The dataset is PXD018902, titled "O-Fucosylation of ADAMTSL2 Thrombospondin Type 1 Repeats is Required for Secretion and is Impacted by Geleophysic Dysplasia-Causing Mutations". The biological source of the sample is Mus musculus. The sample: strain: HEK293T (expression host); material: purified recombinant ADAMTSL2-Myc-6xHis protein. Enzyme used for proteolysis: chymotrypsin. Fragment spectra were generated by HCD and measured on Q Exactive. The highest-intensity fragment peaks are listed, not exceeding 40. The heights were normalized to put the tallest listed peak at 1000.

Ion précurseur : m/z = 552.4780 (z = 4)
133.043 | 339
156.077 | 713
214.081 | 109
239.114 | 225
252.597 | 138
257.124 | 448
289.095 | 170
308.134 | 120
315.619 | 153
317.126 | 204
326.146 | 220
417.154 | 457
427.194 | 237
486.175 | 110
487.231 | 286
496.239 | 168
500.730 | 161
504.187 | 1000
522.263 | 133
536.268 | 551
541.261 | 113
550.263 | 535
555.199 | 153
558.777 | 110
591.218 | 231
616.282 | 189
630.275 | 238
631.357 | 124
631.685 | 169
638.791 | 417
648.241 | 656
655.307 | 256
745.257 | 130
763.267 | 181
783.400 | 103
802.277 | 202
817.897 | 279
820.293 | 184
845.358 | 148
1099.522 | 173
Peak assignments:
- y1 +H, 156.077
- y2 +T, 257.124
- y3 +C[+57.0215], 417.154
- y4 +S, 504.187
- y4 2+, 252.597
- y5 +S, 591.218
- y6 +G, 648.241
- y7 +D, 763.267
- y8 +G, 820.293
- b3 +STH, 326.146
- b4 +T, 427.194
- b6 +LD, 655.307
- b7 +K, 783.400
- b9 2+ +C[+57.0215]G, 500.730
- b10 +V, 1099.522
- b10 2+, 550.263
- b11 2+ +C[+57.0215], 630.275
- y2-H2O, 239.114
- y4-H2O, 486.175
- y6-H2O 2+, 315.619
- y7-H2O, 745.257
- y8-H2O, 802.277
- b3-H2O, 308.134
- b5-H2O, 522.263
- b10-H2O 2+, 541.261
- int(C[+57.0215]Q), 289.095
- int(C[+57.0215]GV), 317.126
- imm. C(cam), 133.043
Shortlist:
#1 STHTLDKC[+57.0215]GVC[+57.0215]QGDGSSC[+57.0215]TH, probability 0.99
PTMs: carbamidomethylation on C8, carbamidomethylation on C11 and carbamidomethylation on C18
Precursor mass error: -0.4 ppm
Explained intensity: 74%
Bonds covered: 15 of 19
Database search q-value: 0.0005
Protein: ADAMTS-like protein 2 (Adamtsl2, Q7TSK7)
Position in protein: 196-215
Taxon: Mus musculus
Neutral mass: 2205.883 Da
Cleavage: one end was not made by the enzyme